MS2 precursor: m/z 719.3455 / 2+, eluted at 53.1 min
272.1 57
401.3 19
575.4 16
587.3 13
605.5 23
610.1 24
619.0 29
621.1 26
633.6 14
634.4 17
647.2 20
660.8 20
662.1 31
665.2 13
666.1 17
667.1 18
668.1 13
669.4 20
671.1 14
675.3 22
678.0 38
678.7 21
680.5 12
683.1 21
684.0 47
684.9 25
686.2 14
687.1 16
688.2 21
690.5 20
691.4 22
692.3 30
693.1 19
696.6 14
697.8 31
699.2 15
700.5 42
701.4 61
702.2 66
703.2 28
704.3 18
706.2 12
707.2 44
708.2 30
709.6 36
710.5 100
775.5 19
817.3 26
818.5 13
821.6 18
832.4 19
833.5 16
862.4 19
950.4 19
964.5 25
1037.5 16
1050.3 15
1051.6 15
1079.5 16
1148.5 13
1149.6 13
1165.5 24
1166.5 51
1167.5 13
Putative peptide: LSSADFSDTLEPR
Estimated confidence: 0.99
Monoisotopic mass: 1436.6783 Da
Mass error: -1.3 ppm
Matched intensity: 22%
Bonds covered: 5 of 12
Precursor neutral mass: 1436.676 Da
Ion assignments:
y2 272.1
y3 401.3
y7 817.3
y8 964.5
y9 1079.5
b10 1037.5
b11 1166.5
b11-H2O 1148.5
prec-H2O++ 710.5
y7 isotope 818.5
b11 isotope 1167.5

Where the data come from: Proteolysis was carried out with trypsin. Fragmentation mode: CID. Expect fragment mass errors of up to 0.5 m/z.